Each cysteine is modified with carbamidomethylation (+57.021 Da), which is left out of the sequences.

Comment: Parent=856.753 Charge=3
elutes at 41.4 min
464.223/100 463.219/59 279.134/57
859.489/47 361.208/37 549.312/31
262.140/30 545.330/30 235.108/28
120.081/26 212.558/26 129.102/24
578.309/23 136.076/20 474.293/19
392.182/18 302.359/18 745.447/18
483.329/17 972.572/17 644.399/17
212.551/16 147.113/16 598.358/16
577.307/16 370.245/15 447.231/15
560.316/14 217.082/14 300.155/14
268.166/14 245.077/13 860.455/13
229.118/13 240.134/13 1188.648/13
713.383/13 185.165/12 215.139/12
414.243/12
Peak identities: y8 at 859.489 | y3 at 361.208 | y2 at 262.140 | y5 at 545.330 | b2-H2O++ at 120.081 | y1-H2O at 129.102 | y4 at 474.293 | y7 at 745.447 | b4 at 483.329 | y9 at 972.572 | y6 at 644.399 | y1 at 147.113 | b5 at 598.358 | b3 at 370.245 | b7 at 860.455 | b2-NH3 at 240.134 | y11 at 1188.648 | b6 at 713.383
Likeliest peptide: KQILDDFM(ox)DEEDTLNTVAIVDK
Match probability: 99%
Mods: oxidation on M8 | Molecular formula: C110H178N26O42S | Backbone bonds with an ion: 15 of 21 | Protein's organism: Legionella pneumophila | Order not fixed by the main ion series: K1-I3, M8-E11, D12-T13

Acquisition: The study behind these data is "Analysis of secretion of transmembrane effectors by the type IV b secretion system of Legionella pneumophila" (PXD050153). Origin (species): Legionella pneumophila. The digesting enzyme was trypsin. MS instrument: Q Exactive | fragmentation: HCD.